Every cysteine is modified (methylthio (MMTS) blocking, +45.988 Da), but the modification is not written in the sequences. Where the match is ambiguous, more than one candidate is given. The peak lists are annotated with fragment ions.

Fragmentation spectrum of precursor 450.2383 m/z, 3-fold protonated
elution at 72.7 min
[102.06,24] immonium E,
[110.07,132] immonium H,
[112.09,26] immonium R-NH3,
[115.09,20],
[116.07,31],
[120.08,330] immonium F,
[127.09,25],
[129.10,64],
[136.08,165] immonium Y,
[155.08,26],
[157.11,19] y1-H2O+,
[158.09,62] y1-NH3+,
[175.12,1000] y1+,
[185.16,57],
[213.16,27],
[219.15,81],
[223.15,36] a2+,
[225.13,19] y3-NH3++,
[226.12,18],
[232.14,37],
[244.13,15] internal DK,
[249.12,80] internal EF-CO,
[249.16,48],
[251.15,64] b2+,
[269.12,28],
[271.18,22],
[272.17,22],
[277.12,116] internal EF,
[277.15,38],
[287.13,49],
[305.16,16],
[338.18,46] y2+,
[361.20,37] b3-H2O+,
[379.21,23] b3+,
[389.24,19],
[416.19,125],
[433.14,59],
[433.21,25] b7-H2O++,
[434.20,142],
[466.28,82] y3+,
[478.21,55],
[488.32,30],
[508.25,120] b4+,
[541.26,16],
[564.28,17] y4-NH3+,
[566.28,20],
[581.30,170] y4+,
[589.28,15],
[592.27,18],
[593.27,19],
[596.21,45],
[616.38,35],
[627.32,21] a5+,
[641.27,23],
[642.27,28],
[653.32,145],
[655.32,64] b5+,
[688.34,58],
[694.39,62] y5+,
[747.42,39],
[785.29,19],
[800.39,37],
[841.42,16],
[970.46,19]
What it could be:
- HLQEFIDKYR (99%)
Modified residues: none
Formula: C62H93N17O17
Monoisotopic mass: 1347.6935 Da
Intensity explained: 63%
Cleavages seen: 8 of 9
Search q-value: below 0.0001
Protein: Protein GCN20 (GCN20, P43535)
Protein positions: 477-486
Species: Saccharomyces cerevisiae

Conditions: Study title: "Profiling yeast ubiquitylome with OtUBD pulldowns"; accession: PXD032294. Sample organism: Saccharomyces cerevisiae. Recorded for this sample: material: whole cell lysate, affinity pulldown eluate; medium: YPD; time: mid-exponential phase. The enzyme used for digestion was trypsin. Measured on Q Exactive.